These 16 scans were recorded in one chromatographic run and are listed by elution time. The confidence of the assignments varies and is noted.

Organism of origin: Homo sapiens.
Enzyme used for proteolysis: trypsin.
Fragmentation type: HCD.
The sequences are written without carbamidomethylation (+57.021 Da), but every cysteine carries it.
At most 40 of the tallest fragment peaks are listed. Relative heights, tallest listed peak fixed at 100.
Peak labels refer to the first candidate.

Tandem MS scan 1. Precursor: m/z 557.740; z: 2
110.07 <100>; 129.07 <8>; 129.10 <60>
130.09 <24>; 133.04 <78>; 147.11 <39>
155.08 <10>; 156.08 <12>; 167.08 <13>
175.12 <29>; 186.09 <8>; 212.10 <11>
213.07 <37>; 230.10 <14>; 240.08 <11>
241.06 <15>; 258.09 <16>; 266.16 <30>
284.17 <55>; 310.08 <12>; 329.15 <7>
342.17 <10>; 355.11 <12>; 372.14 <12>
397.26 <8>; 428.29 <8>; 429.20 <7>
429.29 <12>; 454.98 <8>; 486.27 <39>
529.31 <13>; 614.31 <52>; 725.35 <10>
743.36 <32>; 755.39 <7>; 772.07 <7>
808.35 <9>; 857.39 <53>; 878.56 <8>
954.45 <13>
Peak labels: 147.11 [y1 +K], 284.17 [y2 +H], 397.26 [y3 +L], 614.31 [y5 +GC], 743.36 [y6 +E], 857.39 [y7 +N], 429.20 [y7(2+)], 954.45 [y8 +P], 258.09 [b2 +CP], 372.14 [b3 +N], 129.10 [y1-H2O], 130.09 [y1-NH3], 266.16 [y2-H2O], 725.35 [y6-H2O], 240.08 [b2-H2O], 355.11 [b3-NH3], 133.04 [a1], 230.10 [a2], 212.10 [internal PN], 110.07 [H immonium]
ID: CPNEGCLHK
Certainty: very likely

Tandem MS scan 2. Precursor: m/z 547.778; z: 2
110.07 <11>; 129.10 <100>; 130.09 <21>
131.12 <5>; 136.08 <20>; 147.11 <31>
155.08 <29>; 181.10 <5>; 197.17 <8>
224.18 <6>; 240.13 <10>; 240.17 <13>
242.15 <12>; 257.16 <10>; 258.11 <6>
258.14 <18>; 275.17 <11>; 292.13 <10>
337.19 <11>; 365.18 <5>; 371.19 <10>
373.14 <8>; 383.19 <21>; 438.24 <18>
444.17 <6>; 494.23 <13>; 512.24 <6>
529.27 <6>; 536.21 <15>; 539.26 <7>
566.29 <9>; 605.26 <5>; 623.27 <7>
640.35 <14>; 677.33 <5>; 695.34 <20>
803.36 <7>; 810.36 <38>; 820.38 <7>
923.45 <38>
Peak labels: 147.11 [y1 +K], 275.17 [y2 +Q], 438.24 [y3 +Y], 566.29 [y4 +Q], 695.34 [y5 +E], 810.36 [y6 +D], 923.45 [y7 +L], 529.27 [b4], 820.38 [b6 +QY], 129.10 [y1-H2O], 130.09 [y1-NH3], 257.16 [y2-H2O], 258.14 [y2-NH3], 677.33 [y5-H2O], 383.19 [b3-NH3], 512.24 [b4-NH3], 803.36 [b6-NH3], 539.26 [prec-NH3(2+)], 258.11 [internal EQ], 292.13 [internal QY], 373.14 [internal DEQ], 136.08 [Y immonium]
ID: [Carbamyl]-KLDEQYQK
Certainty: near certain

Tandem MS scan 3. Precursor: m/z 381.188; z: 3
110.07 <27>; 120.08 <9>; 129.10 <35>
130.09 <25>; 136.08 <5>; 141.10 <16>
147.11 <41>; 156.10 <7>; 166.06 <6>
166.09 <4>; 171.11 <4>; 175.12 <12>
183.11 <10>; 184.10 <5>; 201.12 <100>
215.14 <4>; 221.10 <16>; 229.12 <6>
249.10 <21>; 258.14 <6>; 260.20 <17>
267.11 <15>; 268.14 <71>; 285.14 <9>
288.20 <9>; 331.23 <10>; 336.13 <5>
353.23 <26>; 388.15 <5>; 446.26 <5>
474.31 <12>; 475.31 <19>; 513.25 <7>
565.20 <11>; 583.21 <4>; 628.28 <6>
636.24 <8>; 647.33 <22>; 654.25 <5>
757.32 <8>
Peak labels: 147.11 [y1 +K], 260.20 [y2 +L], 331.23 [y3 +A], 446.26 [y4 +D], 647.33 [y6 +SN], 229.12 [b2 +DL], 129.10 [y1-H2O], 130.09 [y1-NH3], 201.12 [a2], 388.15 [internal SNDA], 110.07 [H immonium]
ID: DLEHSNDALK
Certainty: near certain

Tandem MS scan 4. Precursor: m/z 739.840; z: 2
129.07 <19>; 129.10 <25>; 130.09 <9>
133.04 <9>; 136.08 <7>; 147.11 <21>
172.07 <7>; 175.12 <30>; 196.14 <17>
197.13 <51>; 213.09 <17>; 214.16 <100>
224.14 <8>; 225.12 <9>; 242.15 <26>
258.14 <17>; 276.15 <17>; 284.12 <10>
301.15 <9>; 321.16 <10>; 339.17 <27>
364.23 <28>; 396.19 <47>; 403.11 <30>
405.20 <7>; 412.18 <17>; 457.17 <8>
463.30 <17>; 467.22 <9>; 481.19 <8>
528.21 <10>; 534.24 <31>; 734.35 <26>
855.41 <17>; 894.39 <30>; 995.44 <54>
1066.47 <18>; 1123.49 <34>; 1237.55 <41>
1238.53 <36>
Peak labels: 147.11 [y1 +K], 276.15 [y2 +E], 405.20 [y3 +E], 534.24 [y4 +E], 734.35 [y6 +SI], 894.39 [y7 +C], 995.44 [y8 +T], 1066.47 [y9 +A], 1123.49 [y10 +G], 1237.55 [y11 +N], 242.15 [b2 +QI], 129.10 [y1-H2O], 130.09 [y1-NH3], 258.14 [y2-H2O], 224.14 [b2-H2O], 225.12 [b2-NH3], 339.17 [b3-NH3], 396.19 [b4-NH3], 467.22 [b5-NH3], 214.16 [a2], 129.07 [internal GA], 172.07 [internal NG], 133.04 [C(cam) immonium]
ID: QINGATCSIEEEK
Certainty: very likely

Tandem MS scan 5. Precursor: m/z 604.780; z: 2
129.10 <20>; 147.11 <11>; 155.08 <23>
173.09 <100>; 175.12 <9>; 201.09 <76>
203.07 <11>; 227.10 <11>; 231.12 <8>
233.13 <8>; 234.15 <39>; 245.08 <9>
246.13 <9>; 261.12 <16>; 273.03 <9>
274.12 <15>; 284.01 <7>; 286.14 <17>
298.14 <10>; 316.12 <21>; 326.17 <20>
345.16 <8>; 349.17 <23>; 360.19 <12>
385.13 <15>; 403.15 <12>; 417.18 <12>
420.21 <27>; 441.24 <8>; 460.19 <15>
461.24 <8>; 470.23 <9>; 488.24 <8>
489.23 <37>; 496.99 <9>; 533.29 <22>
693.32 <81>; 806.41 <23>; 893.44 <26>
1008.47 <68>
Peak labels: 147.11 [y1 +K], 234.15 [y2 +S], 349.17 [y3 +D], 420.21 [y4 +A], 533.29 [y5 +L], 693.32 [y6 +C], 806.41 [y7 +I], 893.44 [y8 +S], 1008.47 [y9 +D], 201.09 [b2 +AE], 316.12 [b3 +D], 403.15 [b4 +S], 129.10 [y1-H2O], 385.13 [b4-H2O], 173.09 [a2], 203.07 [internal DS], 245.08 [internal ED], 246.13 [internal IC-CO], 274.12 [internal IC], 345.16 [internal CLA], 460.19 [internal CLAD]
ID: AEDSICLADSK
Certainty: near certain

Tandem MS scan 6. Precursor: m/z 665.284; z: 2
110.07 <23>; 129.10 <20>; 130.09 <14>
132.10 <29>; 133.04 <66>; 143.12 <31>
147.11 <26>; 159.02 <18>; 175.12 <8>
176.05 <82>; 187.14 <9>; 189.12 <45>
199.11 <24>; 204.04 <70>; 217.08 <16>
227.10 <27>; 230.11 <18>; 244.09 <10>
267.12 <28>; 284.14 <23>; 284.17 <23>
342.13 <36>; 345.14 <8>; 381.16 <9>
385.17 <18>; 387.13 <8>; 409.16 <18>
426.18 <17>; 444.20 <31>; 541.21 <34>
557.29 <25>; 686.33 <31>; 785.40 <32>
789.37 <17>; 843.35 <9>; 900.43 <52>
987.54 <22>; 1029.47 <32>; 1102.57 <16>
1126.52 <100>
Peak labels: 147.11 [y1 +K], 284.17 [y2 +H], 444.20 [y3 +C], 557.29 [y4 +L], 686.33 [y5 +E], 785.40 [y6 +V], 900.43 [y7 +D], 1029.47 [y8 +E], 1126.52 [y9 +P], 204.04 [b1 +[Carbamyl]-C], 129.10 [y1-H2O], 130.09 [y1-NH3], 176.05 [a1], 199.11 [internal PE-CO], 227.10 [internal PE], 342.13 [internal PED], 110.07 [H immonium], 133.04 [C(cam) immonium]
ID: [Carbamyl]-CPEDVELCHK
Certainty: near certain

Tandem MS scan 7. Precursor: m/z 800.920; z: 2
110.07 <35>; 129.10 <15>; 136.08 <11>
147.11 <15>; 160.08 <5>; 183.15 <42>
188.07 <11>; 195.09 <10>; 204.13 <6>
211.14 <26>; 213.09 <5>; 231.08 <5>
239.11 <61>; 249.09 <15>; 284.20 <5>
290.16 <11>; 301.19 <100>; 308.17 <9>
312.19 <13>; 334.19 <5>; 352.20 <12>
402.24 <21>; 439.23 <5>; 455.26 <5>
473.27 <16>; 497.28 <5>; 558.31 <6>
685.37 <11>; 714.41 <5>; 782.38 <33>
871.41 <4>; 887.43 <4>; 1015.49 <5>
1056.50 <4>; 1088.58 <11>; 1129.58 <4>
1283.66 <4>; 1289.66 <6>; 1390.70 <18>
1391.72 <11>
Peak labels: 147.11 [y1 +K], 204.13 [y2 +G], 301.19 [y3 +P], 402.24 [y4 +T], 473.27 [y5 +A], 714.41 [y7 +QI], 1088.58 [y10 +CTI], 1289.66 [y12 +SN], 1390.70 [y13 +T], 211.14 [b2 +PL], 312.19 [b3 +T], 887.43 [b8], 1015.49 [b9 +Q], 129.10 [y1-H2O], 455.26 [y5-H2O], 183.15 [a2], 284.20 [a3]
ID: PLTSNCTIQIATPGK
Certainty: near certain

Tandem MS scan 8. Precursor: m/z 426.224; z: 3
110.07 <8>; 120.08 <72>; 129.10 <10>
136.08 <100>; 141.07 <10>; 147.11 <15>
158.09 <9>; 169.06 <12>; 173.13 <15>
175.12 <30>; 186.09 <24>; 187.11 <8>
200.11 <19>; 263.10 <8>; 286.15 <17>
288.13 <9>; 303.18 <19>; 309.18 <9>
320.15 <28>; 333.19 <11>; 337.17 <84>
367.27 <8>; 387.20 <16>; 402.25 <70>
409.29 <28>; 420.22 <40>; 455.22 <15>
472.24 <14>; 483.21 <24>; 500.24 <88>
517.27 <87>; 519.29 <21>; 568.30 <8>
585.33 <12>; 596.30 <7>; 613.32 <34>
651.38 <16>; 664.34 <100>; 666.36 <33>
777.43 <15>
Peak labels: 175.12 [y1 +R], 303.18 [y2 +Q], 402.25 [y3 +V], 517.27 [y4 +D], 664.34 [y5 +F], 777.43 [y6 +L], 200.11 [b1 +[Carbamyl]-R], 337.17 [b2 +H], 500.24 [b3 +Y], 613.32 [b4 +L], 158.09 [y1-NH3], 286.15 [y2-NH3], 320.15 [b2-NH3], 483.21 [b3-NH3], 596.30 [b4-NH3], 309.18 [a2], 472.24 [a3], 585.33 [a4], 420.22 [prec-H2O(3+)], 263.10 [internal FD], 110.07 [H immonium], 120.08 [F immonium], 136.08 [Y immonium]
ID: [Carbamyl]-RHYLFDVQR
Certainty: near certain

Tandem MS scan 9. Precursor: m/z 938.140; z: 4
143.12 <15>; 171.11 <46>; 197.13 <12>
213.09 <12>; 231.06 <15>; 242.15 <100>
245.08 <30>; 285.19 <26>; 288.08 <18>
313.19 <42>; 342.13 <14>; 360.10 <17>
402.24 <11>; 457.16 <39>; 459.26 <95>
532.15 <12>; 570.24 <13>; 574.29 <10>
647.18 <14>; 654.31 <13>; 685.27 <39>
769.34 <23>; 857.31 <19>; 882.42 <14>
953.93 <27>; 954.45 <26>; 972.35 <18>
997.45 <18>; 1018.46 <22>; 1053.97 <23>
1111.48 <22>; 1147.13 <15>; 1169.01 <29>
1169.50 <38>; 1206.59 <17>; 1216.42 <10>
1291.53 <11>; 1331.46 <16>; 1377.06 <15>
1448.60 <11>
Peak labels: 402.24 [y4], 459.26 [y5 +G], 574.29 [y6 +D], 1206.59 [y11], 953.93 [y17(2+)], 1018.46 [y18(2+) +E], 1053.97 [y19(2+) +A], 1111.48 [y20(2+) +D], 1169.01 [y21(2+) +D], 1377.06 [y25(2+)], 171.11 [b2 +VA], 242.15 [b3 +A], 313.19 [b4 +A], 654.31 [b7 +PDE], 769.34 [b8 +D], 882.42 [b9 +L], 997.45 [b10 +D], 1169.50 [b12 +GD], 143.12 [a2], 285.19 [a4], 213.09 [internal PD], 231.06 [internal DD], 245.08 [internal DE], 288.08 [internal DGD], 342.13 [internal PDE], 360.10 [internal DED], 457.16 [internal PDED], 570.24 [internal PDEDL], 685.27 [internal PDEDLD]
ID: VAAAPDEDLDGDDEDDAEDENNIDNRTNFDGPSAK
Certainty: near certain

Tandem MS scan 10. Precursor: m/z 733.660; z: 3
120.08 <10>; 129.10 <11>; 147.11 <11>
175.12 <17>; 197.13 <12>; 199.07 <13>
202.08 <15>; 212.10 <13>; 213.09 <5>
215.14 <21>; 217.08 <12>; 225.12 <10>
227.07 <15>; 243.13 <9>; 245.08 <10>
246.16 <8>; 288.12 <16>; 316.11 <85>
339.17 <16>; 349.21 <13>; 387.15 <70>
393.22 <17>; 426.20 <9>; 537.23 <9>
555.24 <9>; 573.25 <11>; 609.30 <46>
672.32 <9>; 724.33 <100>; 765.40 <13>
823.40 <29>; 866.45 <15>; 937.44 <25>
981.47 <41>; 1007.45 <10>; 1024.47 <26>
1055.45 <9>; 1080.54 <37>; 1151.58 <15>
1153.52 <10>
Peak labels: 175.12 [y1 +R], 246.16 [y2 +A], 393.22 [y3 +F], 609.30 [y5 +SE], 724.33 [y6 +D], 823.40 [y7 +V], 937.44 [y8 +N], 1024.47 [y9 +S], 1153.52 [y10 +E], 243.13 [b2 +EL], 573.25 [b5 +NSE], 672.32 [b6 +V], 1007.45 [y9-NH3], 225.12 [b2-H2O], 339.17 [b3-H2O], 426.20 [b4-H2O], 555.24 [b5-H2O], 215.14 [a2], 199.07 [internal SE-H2O], 202.08 [internal NS], 217.08 [internal SE], 120.08 [F immonium]
ID: ELNSEVGSETESNVDSEFAR
Certainty: near certain

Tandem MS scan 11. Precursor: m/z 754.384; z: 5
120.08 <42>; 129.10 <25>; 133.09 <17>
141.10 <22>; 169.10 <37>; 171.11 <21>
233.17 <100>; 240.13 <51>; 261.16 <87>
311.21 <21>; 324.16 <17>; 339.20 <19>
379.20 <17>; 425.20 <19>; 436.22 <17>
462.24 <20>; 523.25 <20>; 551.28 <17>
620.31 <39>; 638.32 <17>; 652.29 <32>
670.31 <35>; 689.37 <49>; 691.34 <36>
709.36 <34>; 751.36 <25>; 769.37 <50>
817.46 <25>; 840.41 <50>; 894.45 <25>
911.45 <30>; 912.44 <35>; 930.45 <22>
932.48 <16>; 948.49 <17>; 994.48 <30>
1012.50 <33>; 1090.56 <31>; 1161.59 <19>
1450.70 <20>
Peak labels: 689.37 [y6], 817.46 [y7 +K], 932.48 [y8 +D], 1090.56 [y10 +SA], 1161.59 [y11 +A], 894.45 [y18(2+)], 620.31 [y19(3+) +A], 261.16 [b2 +IF], 930.45 [b9], 129.10 [y1-H2O], 912.44 [b9-H2O], 233.17 [a2], 240.13 [internal APA], 324.16 [internal PPE], 339.20 [internal PAAV], 379.20 [internal PPPS], 425.20 [internal PPET], 551.28 [internal PPPSTA], 120.08 [F immonium]
ID: IFPPETSASVAATPPPSTASAPAAVNSSASADKPLSNMK
Certainty: toss-up

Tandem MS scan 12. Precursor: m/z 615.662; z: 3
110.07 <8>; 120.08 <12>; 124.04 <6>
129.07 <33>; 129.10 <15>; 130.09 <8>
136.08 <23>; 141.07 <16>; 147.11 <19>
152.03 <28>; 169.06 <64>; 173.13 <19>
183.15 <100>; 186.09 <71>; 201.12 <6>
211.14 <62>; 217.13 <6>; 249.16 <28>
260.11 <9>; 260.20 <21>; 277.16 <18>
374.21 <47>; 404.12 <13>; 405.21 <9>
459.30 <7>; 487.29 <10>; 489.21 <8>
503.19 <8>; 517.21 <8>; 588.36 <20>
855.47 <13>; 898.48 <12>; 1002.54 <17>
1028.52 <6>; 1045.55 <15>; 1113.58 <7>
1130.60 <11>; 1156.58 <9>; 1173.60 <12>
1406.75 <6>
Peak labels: 147.11 [y1 +K], 260.20 [y2 +L], 855.47 [y7], 1002.54 [y8 +F], 1130.60 [y9 +Q], 1406.75 [y11 +YI], 129.10 [y1-H2O], 130.09 [y1-NH3], 1113.58 [y9-NH3], 110.07 [H immonium], 120.08 [F immonium], 136.08 [Y immonium]
ID: [Carbamyl]-GQPIYIQFSNHKELK
Certainty: likely
Competing matches: GQPIYIQFSNHK[Carbamyl]ELK - long shot
The peaks do not settle the modification site.

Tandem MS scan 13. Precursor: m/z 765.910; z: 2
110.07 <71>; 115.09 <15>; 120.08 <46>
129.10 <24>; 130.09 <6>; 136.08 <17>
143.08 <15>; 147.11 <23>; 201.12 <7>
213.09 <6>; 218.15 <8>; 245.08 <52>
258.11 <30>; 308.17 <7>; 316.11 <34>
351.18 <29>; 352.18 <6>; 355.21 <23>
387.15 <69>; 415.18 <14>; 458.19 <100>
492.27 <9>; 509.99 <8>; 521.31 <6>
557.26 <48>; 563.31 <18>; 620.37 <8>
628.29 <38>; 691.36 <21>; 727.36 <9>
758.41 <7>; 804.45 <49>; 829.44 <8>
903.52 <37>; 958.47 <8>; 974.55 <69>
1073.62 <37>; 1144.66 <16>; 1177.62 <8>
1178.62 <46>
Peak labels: 147.11 [y1 +K], 218.15 [y2 +A], 355.21 [y3 +H], 492.27 [y4 +H], 563.31 [y5 +A], 691.36 [y6 +Q], 804.45 [y7 +L], 903.52 [y8 +V], 974.55 [y9 +A], 1073.62 [y10 +V], 1144.66 [y11 +A], 143.08 [b1 +[Carbamyl]-V], 258.11 [b2 +D], 387.15 [b3 +E], 458.19 [b4 +A], 557.26 [b5 +V], 628.29 [b6 +A], 727.36 [b7 +V], 129.10 [y1-H2O], 130.09 [y1-NH3], 201.12 [y2-NH3], 115.09 [a1], 245.08 [internal DE], 316.11 [internal DEA], 415.18 [internal DEAV], 110.07 [H immonium]
ID: [Carbamyl]-VDEAVAVLQAHHAK
Certainty: very likely

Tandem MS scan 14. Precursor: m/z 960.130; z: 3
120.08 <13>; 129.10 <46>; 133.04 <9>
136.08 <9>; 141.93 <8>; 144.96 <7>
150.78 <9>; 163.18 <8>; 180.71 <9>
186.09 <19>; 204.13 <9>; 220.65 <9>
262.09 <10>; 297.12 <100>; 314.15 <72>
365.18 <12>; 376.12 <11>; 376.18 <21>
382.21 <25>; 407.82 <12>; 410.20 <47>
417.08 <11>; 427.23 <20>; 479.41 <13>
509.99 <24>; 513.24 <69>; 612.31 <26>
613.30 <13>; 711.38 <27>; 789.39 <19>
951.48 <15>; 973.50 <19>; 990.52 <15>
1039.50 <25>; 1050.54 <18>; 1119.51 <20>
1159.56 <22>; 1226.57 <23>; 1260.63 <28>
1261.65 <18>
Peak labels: 376.18 [y3 +DNK], 513.24 [y4 +H], 612.31 [y5 +V], 711.38 [y6 +V], 1260.63 [y11], 1039.50 [y18(2+)], 1119.51 [y19(2+) +C], 1226.57 [y21(2+) +IT], 186.09 [b2 +QG], 314.15 [b3 +Q], 427.23 [b4 +I], 129.10 [y1-H2O], 297.12 [b3-NH3], 410.20 [b4-NH3], 951.48 [b9-H2O], 1050.54 [b10-H2O], 262.09 [internal TC], 120.08 [F immonium], 133.04 [C(cam) immonium], 136.08 [Y immonium]
ID: QGQIITCPAVCN[Deamidated]FQTGEYVVVHDNK
Certainty: toss-up
Competing matches: QGQIITCPAVCNFQ[Deamidated]TGEYVVVHDNK - long shot; QGQIITCPAVCNFQTGEYVVVHDNK as its M+1 isotope - long shot

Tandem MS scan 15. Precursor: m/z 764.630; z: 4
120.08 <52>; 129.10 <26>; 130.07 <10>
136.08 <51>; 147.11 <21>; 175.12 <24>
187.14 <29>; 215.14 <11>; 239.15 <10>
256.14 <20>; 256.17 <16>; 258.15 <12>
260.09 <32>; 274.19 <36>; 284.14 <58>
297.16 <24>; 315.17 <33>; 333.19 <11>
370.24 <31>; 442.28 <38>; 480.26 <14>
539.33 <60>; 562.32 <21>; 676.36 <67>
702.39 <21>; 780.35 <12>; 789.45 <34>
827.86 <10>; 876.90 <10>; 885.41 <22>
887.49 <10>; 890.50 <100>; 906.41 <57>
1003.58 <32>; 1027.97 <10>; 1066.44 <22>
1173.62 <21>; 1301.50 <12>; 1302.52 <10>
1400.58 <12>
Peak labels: 147.11 [y1 +K], 562.32 [y5], 676.36 [y6 +N], 789.45 [y7 +L], 890.50 [y8 +T], 1003.58 [y9 +I], 370.24 [b3 +QKL], 885.41 [b15(2+)], 129.10 [y1-H2O], 258.15 [y2-NH3], 239.15 [b2-H2O], 876.90 [b15-NH3(2+)], 297.16 [internal LNS-H2O], 315.17 [internal LNS]
ID: QKLPCSENPRDTEDVPWITLNSSIQK
Certainty: very likely

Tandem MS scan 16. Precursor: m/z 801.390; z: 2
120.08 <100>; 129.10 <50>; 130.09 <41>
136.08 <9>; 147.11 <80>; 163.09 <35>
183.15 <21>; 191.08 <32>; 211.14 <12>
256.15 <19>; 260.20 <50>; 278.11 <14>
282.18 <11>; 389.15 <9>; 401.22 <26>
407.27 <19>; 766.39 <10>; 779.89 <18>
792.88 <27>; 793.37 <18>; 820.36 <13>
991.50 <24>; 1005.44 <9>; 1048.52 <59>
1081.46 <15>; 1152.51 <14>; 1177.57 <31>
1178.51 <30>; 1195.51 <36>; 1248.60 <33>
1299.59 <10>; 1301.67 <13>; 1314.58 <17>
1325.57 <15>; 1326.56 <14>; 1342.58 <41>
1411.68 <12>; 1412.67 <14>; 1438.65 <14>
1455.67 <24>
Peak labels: 147.11 [y1 +K], 260.20 [y2 +L], 407.27 [y3 +F], 191.08 [b1 +[Carbamyl]-F], 278.11 [b2 +S], 820.36 [b6], 1081.46 [b8 +FN], 1195.51 [b9 +N], 1342.58 [b10 +F], 1455.67 [b11 +L], 129.10 [y1-H2O], 130.09 [y1-NH3], 389.15 [b3-H2O], 1438.65 [b11-NH3], 163.09 [a1], 1314.58 [a10], 792.88 [prec-NH3(2+)], 120.08 [F immonium]
ID: [Carbamyl]-FSEEQRFNNFLK
Certainty: near certain